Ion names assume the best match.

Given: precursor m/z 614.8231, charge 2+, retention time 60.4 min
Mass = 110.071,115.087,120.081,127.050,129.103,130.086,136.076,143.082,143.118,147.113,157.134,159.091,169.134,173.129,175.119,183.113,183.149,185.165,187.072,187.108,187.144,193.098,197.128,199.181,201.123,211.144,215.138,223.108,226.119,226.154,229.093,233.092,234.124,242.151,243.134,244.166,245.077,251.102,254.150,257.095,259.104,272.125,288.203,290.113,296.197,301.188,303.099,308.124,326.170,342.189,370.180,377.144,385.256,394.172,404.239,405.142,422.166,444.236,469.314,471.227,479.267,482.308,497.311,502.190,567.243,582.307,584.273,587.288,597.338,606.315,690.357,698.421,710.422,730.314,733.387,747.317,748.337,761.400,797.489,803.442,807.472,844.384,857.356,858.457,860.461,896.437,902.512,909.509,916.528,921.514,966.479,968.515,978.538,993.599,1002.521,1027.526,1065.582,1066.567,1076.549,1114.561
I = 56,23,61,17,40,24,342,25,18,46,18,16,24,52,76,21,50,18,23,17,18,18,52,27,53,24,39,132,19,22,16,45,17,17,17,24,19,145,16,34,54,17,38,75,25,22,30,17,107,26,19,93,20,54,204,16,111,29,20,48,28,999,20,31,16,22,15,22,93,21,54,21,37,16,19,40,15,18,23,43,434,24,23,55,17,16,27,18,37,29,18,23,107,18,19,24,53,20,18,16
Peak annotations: 136.08: imm(Y); 175.12: y1; 183.15: internal-PL-CO; 211.14: internal-PL; 223.11: a2; 233.09: b2-H2O; 251.10: b2; 259.10: internal-SGN; 288.20: y2; 290.11: b3-H2O; 308.12: b3; 326.17: internal-PLD; 385.26: y3; 394.17: a4; 404.24: y7 2+; 405.14: b4-NH3; 422.17: b4; 482.31: y4; 502.19: b5-NH3; 597.34: y5; 710.42: y6; 807.47: y7; 844.38: b8; 921.51: y8; 978.54: y9
Sequences that fit:
1) YSGNPLDPPLR, almost certain
Modified residues: none
Theoretical neutral mass: 1227.6248 Da
Explained intensity: 62%
Protein match: von Willebrand factor A domain-containing protein 8 (Vwa8, A0A0G2K3W1)
Location: 247-257
Observed mass: 1227.632 Da

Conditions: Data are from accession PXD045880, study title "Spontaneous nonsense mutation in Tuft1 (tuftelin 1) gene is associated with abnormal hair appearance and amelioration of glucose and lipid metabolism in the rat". Taxonomy: Rattus norvegicus. Sample conditions: strain: BXH6 recombinant inbred; material: liver; genotype: Tuft1 nonsense mutant. Protease for the digest: trypsin. The measurements used Orbitrap Exploris 480 as the mass spectrometer and HCD for fragmentation.